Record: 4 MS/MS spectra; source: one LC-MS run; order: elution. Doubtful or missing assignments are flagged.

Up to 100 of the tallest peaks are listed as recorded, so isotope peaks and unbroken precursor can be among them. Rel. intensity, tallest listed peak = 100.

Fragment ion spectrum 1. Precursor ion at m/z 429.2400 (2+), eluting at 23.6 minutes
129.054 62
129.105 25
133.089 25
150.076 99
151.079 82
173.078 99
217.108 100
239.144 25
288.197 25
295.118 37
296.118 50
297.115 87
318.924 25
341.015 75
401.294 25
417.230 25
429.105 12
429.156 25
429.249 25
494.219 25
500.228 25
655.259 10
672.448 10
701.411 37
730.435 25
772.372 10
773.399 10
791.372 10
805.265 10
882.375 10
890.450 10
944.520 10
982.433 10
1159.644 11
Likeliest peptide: not identified

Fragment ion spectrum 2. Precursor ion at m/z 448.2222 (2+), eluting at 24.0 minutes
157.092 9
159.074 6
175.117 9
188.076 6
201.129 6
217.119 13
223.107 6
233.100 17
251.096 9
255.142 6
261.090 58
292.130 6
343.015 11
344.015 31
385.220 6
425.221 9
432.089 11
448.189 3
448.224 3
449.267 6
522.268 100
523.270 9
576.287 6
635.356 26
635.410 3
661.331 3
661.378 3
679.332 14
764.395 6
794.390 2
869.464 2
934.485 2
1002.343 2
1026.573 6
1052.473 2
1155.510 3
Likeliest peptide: MEIPSYR (90%)
Calculated mass: 894.4269 Da | Share of listed intensity explained: 57%
Fragment assignments: 175.117 (y1); 233.100 (a2); 261.090 (b2); 425.221 (y3); 448.224 (parent^2); 522.268 (y4); 523.270 (y4 isotope); 635.356 (y5); 764.395 (y6)

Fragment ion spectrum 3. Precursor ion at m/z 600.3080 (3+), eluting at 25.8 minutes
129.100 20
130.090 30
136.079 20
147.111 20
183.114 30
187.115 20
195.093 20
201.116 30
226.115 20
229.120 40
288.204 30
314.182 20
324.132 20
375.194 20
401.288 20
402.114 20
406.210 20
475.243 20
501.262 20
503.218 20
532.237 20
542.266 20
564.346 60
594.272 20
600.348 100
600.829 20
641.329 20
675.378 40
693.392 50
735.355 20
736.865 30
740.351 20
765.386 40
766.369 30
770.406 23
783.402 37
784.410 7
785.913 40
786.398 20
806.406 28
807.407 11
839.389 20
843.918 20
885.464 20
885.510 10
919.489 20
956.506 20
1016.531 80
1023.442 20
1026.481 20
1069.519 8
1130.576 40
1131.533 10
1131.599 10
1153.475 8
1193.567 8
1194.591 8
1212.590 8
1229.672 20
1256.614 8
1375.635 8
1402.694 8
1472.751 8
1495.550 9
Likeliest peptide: LDVGNAVNPLATDEDKK (85%); or something else (15%)
Calculated mass: 1797.9109 Da | Share of listed intensity explained: 25%
Fragment assignments: 147.111 (y1); 229.120 (b2); 735.355 (y6); 765.386 (b8-H2O); 766.369 (b8-NH3); 783.402 (b8); 784.410 (b8 isotope); 785.913 (y15^2); 919.489 (y8); 1016.531 (y9); 1130.576 (y10)

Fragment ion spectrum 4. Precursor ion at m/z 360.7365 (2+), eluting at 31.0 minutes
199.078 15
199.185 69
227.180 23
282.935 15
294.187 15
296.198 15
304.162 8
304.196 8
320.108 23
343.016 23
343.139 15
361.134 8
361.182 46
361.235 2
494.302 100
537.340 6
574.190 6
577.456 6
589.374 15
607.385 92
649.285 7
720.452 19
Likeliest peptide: unidentified

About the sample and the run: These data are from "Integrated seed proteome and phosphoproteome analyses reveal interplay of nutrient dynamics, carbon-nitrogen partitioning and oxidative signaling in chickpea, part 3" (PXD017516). Organism of origin: Cicer arietinum. Proteolysis: trypsin. Acquisition instrument: TripleTOF 6600.